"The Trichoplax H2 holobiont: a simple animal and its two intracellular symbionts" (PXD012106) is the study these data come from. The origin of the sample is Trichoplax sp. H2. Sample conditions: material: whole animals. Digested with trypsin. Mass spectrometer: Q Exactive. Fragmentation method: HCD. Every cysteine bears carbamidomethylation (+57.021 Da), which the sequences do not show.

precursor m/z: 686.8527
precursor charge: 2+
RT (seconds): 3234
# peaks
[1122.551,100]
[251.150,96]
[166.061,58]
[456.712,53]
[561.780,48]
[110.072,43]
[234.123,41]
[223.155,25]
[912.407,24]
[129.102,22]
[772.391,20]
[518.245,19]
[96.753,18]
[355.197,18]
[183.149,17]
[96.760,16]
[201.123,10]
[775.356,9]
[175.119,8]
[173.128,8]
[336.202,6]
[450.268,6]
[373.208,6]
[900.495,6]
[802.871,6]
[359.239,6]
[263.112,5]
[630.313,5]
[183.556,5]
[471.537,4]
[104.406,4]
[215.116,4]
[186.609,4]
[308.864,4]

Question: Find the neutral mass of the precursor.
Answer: By the relation M = (m/z − 1.00728) × 2, M is 1371.691 Da.

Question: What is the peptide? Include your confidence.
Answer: IHPIHGDDEAIR (0.99)

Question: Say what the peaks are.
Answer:
* 1122.55 = y10
* 251.15 = b2
* 456.71 = y8^2+
* 561.78 = y10^2+
* 110.07 = immonium H
* 223.16 = a2
* 912.41 = y8
* 775.36 = y7
* 175.12 = y1
* 359.24 = y3
* 630.31 = y11^2+

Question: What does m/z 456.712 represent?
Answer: m/z 456.712 corresponds to y8^2+, i.e. the last 8 residues (HGDDEAIR), charge 2+.

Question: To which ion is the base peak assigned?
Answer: The signal at m/z 1122.551 is annotated y10: the last 10 residues (PIHGDDEAIR), charge 1+.

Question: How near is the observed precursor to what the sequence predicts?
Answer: The calculated m/z equals 686.8520; accordingly, the error equals +1.0 ppm.

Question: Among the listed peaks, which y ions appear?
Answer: y1, y3, y7, y8, y10 and y11.